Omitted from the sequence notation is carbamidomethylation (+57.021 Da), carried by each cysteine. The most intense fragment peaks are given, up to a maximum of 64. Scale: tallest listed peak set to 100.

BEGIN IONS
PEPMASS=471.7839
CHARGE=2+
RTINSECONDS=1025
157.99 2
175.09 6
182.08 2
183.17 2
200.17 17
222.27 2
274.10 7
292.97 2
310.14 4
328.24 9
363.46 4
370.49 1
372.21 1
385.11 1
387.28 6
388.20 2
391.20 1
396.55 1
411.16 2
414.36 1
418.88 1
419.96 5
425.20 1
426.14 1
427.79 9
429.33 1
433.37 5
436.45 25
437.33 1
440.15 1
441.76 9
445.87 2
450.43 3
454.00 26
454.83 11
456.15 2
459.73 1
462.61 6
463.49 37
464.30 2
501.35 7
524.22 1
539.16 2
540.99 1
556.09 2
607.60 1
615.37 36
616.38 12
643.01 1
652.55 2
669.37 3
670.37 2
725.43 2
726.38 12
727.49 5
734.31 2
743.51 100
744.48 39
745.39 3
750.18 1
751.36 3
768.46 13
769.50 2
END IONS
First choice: AKQNNLVR, very high
Mods: none
Molecular formula: C39H71N15O12
Precursor mass error: +13.3 ppm
Bonds covered: 7 of 7
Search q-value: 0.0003
Fragment matches:
743.51	y6
744.48	y6 isotope
615.37	y5
436.45	y7++
200.17	b2
768.46	b7
726.38	y6-NH3
616.38	y5 isotope
328.24	b3
274.10	y2
501.35	y4
387.28	y3
175.09	y1
727.49	y6-NH3 isotope
310.14	b3-H2O
669.37	b6
751.36	b7-NH3
182.08	b2-H2O
725.43	y6-H2O
388.20	y3 isotope
769.50	b7 isotope

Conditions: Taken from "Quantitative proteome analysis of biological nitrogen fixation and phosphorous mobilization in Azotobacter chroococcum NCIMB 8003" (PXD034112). Proteins were subjected to digestion with trypsin. Mass spectrometer: Orbitrap Fusion. Fragmentation method: CID. Expect fragment mass errors of up to 0.5 m/z.